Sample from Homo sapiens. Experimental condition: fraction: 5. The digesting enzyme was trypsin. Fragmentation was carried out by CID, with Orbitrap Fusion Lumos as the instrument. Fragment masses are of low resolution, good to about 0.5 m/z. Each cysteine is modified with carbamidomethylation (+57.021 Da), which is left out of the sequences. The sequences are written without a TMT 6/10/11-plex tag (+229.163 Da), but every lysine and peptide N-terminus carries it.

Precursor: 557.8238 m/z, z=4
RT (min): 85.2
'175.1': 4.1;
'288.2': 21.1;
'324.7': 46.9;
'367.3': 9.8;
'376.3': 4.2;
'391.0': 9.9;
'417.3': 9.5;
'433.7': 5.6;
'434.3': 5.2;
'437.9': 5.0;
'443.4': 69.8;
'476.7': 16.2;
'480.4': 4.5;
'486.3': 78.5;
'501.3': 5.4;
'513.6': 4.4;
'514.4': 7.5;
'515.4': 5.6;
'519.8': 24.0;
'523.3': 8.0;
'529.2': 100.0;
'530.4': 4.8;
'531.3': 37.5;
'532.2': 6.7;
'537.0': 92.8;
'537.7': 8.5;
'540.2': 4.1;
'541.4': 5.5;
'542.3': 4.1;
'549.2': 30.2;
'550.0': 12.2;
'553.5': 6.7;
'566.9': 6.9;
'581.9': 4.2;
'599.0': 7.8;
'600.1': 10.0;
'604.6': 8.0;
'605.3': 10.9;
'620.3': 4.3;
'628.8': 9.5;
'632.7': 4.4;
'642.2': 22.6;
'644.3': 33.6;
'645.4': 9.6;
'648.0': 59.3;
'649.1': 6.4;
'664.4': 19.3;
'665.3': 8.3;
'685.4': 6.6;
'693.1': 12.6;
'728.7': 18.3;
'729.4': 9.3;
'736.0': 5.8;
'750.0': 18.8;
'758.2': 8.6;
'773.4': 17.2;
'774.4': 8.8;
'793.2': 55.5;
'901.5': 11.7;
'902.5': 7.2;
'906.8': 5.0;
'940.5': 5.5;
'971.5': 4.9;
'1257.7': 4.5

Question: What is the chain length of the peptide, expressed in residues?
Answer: Residue count: 14.

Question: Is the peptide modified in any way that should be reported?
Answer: No modifications to list.

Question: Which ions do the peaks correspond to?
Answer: 175.1 [y1] | 288.2 [y2] | 417.3 [y3] | 443.4 [b7^3+] | 486.3 [b4^2+ or b8^3+] | 514.4 [y4-NH3] | 529.2 [b9^3+] | 531.3 [y4] | 532.2 [y4 13C] | 600.1 [b6^2+] | 620.3 [y10-H2O^2+] | 644.3 [y5] | 645.4 [y5 13C] | 648.0 [b12^3+] | 664.4 [b7^2+] | 728.7 [b8^2+] | 773.4 [y6] | 774.4 [y6 13C] | 793.2 [b9^2+] | 901.5 [y7] | 902.5 [y7 13C] | 906.8 [b11^2+] | 1257.7 [y10]

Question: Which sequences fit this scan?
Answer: KRLDQVEQELNELR [confident]

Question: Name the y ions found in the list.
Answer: y1, y2, y3, y4, y5, y6, y7 and y10.

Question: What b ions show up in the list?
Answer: b6, b7, b8, b9, b11 and b12.

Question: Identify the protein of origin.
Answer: Structural maintenance of chromosomes protein 3 (SMC3, Q9UQE7), residues 838 to 851.